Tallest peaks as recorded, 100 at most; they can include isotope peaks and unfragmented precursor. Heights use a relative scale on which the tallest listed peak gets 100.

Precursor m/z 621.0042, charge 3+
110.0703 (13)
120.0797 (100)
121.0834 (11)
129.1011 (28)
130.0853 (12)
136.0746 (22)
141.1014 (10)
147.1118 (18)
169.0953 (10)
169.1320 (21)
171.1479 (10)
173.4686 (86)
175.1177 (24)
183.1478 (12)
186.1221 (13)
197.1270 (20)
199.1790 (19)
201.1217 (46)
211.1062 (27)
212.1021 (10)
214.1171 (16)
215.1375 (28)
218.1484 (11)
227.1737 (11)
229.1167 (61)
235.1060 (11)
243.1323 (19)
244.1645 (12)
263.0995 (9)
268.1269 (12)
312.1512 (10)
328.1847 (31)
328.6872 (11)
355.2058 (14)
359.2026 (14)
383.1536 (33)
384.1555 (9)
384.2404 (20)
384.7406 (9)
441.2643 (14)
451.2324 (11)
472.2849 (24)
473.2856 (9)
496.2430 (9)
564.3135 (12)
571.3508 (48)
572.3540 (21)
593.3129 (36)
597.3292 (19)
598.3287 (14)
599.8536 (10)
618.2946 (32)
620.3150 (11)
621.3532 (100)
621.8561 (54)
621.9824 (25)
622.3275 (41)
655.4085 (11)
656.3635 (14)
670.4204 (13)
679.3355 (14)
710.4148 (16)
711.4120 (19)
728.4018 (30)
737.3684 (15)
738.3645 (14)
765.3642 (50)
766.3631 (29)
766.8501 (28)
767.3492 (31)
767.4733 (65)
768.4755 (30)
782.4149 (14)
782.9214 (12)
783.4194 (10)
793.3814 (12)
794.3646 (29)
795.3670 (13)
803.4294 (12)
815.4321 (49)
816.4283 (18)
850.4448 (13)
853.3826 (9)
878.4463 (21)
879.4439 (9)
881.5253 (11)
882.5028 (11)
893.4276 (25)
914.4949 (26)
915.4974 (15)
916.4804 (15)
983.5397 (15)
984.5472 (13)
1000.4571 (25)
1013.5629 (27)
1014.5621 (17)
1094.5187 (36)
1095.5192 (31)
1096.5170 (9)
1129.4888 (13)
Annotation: 175.1177 y1 | 359.2026 y3 | 472.2849 y4 | 571.3508 y5 | 670.4204 y6 | 767.4733 y7 | 384.2404 y7²⁺ | 882.5028 y8 | 983.5397 y9 | 618.2946 b5 | 765.3642 b6 | 878.4463 b7 | 1094.5187 b9 | 737.3684 a6 | 312.1512 int. DPV | 120.0797 immonium F | 121.0834 immonium F iso1 | 384.7406 y7²⁺ iso1 | 473.2856 y4 iso1 | 572.3540 y5 iso1 | 766.3631 b6 iso1 | 768.4755 y7 iso1 | 879.4439 b7 iso1 | 984.5472 y9 iso1 | 1095.5192 b9 iso1 | 1096.5170 b9 iso2
Leading candidate: RFEQGFITDPVVLSPR
Posterior probability: 99%
Modifications: none
Calculated mass: 1859.9894 Da
Residues the ladder does not order: R1-G5, S14-P15

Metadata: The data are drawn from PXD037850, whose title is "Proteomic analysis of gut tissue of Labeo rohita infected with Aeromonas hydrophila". The sample comes from Labeo rohita. The sample: material: intestine tissue; treatment: vehicle (PBS injection); time: 48 hours post infection. Digest: trypsin. The spectra come from Orbitrap Fusion, and fragmentation was by HCD.